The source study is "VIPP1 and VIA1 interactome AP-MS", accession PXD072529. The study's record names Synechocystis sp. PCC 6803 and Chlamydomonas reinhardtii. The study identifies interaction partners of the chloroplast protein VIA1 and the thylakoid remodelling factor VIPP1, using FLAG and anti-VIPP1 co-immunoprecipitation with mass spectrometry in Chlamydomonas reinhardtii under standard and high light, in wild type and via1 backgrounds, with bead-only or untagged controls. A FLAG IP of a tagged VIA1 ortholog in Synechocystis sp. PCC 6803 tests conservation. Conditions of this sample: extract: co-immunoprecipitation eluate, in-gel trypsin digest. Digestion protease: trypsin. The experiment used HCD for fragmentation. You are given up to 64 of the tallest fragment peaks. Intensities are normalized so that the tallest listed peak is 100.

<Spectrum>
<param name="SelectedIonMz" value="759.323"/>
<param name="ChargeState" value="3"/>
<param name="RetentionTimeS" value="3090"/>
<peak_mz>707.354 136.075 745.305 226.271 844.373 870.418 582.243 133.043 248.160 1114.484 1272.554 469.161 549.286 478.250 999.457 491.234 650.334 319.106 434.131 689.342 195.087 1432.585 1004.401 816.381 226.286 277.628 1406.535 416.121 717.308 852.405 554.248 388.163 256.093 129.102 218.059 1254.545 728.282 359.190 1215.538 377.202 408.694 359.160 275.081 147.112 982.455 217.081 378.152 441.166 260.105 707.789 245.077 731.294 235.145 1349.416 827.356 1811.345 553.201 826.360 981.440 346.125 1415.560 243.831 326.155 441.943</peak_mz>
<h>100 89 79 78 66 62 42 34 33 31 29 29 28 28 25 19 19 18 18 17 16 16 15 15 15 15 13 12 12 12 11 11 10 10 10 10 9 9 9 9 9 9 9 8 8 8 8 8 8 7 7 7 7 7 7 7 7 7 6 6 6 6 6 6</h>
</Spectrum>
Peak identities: y1-H2O+ = 129.102; C(cam) immonium = 133.043; Y immonium = 136.075; y1+ = 147.112; b2+ = 195.087; internal-TD = 217.081; internal-C(+57.02)G = 218.059; internal-DE = 245.077; y2+ = 248.160; internal-VC(+57.02) = 260.105; internal-NC(+57.02) = 275.081; internal-C(+57.02)GT = 319.106; internal-TDE = 346.125; y3-H2O+ = 359.190; y3+ = 377.202; internal-NC(+57.02)I = 388.163; internal-C(+57.02)GTD = 434.131; a4+ = 441.166; b4+ = 469.161; y4+ = 478.250; y5+ = 549.286; a5+ = 554.248; b5+ = 582.243; y6+ = 650.334; y7-H2O+ = 689.342; y7+ = 707.354; y13-H2O++ = 707.789; a6+ = 717.308; b6-NH3+ = 728.282; b6+ = 745.305; a7+ = 816.381; b7-H2O+ = 826.360; b7-H2O+ iso1 = 827.356; b7+ = 844.373; y8-H2O+ = 852.405; y8+ = 870.418; y9-H2O+ = 981.440; y9+ = 999.457; b8+ = 1004.401; y10+ = 1114.484; y11+ = 1215.538; y12-H2O+ = 1254.545; y12+ = 1272.554; b12+ = 1406.535; y13-NH3+ = 1415.560; y13+ = 1432.585
Peptide: GHNC(+57.02)IYVC(+57.02)GTDEYGTATETK (confidence 99%)
Monoisotopic mass: 2274.9521 Da
Matched intensity: 81%
Bonds covered: 17 of 19
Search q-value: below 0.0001
Protein: methionine--tRNA ligase (CHLRE_02g087950v5, A0A2K3E124)
Location: 238-257
Organism: Chlamydomonas reinhardtii
Neutral mass: 2274.947 Da